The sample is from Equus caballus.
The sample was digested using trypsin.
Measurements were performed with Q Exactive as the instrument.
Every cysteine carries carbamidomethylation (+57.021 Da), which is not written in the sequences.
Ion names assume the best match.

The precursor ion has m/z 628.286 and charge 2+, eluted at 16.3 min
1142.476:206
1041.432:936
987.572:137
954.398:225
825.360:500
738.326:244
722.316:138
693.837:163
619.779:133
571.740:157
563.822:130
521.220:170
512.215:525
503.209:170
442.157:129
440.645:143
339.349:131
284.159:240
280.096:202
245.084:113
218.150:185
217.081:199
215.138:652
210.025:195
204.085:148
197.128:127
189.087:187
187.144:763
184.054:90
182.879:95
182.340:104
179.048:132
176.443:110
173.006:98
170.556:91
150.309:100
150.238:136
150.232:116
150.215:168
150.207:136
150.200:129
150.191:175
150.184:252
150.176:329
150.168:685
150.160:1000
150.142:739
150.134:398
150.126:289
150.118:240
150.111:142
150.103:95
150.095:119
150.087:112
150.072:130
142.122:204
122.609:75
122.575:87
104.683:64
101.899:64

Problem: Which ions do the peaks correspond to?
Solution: 1041.43 y9, 187.14 a2, 215.14 b2, 512.22 y9-18^2, 825.36 y7, 738.33 y6, 284.16 b3-18, 954.40 y8, 1142.48 y10, 218.15 y2, 521.22 y9^2, 571.74 y10^2, 197.13 b2-18

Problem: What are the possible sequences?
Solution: ITSESTCCVAK
Match probability: 99%

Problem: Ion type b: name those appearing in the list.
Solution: b2.

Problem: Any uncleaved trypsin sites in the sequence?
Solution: Count: 0.

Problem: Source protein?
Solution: Glycoprotein hormones alpha chain (CGA, P01220), residues 81 to 91.